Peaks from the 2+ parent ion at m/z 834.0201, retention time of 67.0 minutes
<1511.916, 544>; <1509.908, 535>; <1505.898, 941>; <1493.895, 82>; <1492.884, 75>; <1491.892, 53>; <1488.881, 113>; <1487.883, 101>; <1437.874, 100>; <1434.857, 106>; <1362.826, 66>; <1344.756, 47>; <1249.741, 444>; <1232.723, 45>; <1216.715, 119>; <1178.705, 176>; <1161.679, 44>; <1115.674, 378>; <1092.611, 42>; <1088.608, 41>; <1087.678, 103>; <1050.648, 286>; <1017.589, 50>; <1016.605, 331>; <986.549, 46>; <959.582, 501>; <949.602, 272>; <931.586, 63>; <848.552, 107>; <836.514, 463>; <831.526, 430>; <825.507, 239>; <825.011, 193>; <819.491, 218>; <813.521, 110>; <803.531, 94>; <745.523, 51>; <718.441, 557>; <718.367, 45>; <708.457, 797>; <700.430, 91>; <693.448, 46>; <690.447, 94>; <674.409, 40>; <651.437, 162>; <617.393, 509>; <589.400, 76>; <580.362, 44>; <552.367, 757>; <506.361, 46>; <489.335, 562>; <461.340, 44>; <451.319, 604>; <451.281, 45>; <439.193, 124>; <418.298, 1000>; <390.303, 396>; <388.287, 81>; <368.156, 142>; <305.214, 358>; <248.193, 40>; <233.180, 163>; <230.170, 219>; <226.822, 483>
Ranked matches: {"(+304.21)-IAQTLQGVTK(+304.21)": "weak", "(+304.21)-LAQTLQGVTK(+304.21)": "very weak"}
Leucine and isoleucine cannot be told apart here.
Measured neutral mass: 1666.026 Da
Assigned peaks under the best match:
<1511.916, 544> "none"; <1509.908, 535> "none"; <1505.898, 941> "none"; <1493.895, 82> "none"; <1492.884, 75> "none"; <1491.892, 53> "none"; <1488.881, 113> "none"; <1487.883, 101> "none"; <1437.874, 100> "none"; <1434.857, 106> "none"; <1362.826, 66> "none"; <1344.756, 47> "none"; <1249.741, 444> "y9"; <1232.723, 45> "y9-NH3"; <1216.715, 119> "b9"; <1178.705, 176> "y8"; <1161.679, 44> "y8-NH3"; <1115.674, 378> "b8"; <1092.611, 42> "none"; <1088.608, 41> "none"; <1087.678, 103> "a8"; <1050.648, 286> "y7"; <1017.589, 50> "none"; <1016.605, 331> "b7"; <986.549, 46> "none"; <959.582, 501> "b6"; <949.602, 272> "y6"; <931.586, 63> "y6-H2O"; <848.552, 107> "none"; <836.514, 463> "y5"; <831.526, 430> "b5"; <825.507, 239> "p-NH3++"; <825.011, 193> "p-H2O++"; <819.491, 218> "y5-NH3"; <813.521, 110> "b5-H2O"; <803.531, 94> "a5"; <745.523, 51> "none"; <718.441, 557> "b4"; <718.367, 45> "none"; <708.457, 797> "y4"; <700.430, 91> "b4-H2O"; <693.448, 46> "none"; <690.447, 94> "y4-H2O"; <674.409, 40> "none"; <651.437, 162> "y3"; <617.393, 509> "b3"; <589.400, 76> "a3"; <580.362, 44> "none"; <552.367, 757> "y2"; <506.361, 46> "none"; <489.335, 562> "b2"; <461.340, 44> "a2"; <451.319, 604> "y1"; <451.281, 45> "none"; <439.193, 124> "none"; <418.298, 1000> "b1"; <390.303, 396> "a1"; <388.287, 81> "none"; <368.156, 142> "none"; <305.214, 358> "whole tag"; <248.193, 40> "none"; <233.180, 163> "none"; <230.170, 219> "none"; <226.822, 483> "none"

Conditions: Material from Bdellovibrio bacteriovorus HD100 was analysed. Enzyme used for proteolysis: trypsin. Instrument = Orbitrap Fusion Lumos.